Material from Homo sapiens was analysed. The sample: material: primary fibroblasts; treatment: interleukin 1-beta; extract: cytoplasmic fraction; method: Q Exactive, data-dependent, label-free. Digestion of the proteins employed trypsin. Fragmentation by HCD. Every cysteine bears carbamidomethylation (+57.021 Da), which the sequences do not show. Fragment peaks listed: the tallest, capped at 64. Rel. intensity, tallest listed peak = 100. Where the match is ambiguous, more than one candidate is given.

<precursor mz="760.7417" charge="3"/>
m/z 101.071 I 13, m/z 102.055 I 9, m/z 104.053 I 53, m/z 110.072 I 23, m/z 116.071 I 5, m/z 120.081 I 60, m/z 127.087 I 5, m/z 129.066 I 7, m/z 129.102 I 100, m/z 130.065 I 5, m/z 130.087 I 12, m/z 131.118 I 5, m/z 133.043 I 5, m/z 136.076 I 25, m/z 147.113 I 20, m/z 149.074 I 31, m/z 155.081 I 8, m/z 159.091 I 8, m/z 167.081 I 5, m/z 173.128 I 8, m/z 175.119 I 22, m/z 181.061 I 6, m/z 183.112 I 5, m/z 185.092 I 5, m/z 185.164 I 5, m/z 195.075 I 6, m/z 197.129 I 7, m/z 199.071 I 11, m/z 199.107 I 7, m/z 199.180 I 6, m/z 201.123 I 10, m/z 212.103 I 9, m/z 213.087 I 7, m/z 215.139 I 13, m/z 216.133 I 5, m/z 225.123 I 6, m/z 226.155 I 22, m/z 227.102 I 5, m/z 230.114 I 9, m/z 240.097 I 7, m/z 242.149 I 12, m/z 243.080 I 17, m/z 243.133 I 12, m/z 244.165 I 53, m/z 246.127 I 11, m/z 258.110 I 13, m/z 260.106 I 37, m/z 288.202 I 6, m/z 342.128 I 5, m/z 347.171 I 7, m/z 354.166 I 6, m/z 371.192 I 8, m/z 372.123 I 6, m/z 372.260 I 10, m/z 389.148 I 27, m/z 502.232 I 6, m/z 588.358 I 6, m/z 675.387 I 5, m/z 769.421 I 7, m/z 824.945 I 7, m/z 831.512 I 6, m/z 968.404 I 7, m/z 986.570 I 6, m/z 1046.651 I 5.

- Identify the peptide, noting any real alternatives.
  MQELLQTQDFSKFQALKPK (prob. 99%)

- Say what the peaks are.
  129.102: y1-H2O; 120.081: immonium F; 244.165: y2; 104.053: immonium M; 260.106: b2; 389.148: b3; 226.155: y2-H2O; 147.113: y1; 243.080: b2-NH3; 101.071: immonium Q; 130.087: y1-NH3; 372.260: y3; 102.055: immonium E; 371.192: QEL internal; 769.421: y13^2; 347.171: FQA internal; 824.945: y14-NH3^2; 831.512: y7; 502.232: b4; 372.123: b3-NH3

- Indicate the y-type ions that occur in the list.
  y1, y2, y3, y7 and y13.

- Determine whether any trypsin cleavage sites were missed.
  1, located after K12.

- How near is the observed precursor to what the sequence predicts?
  The m/z calculates to 760.7401, so the error is +2.1 ppm.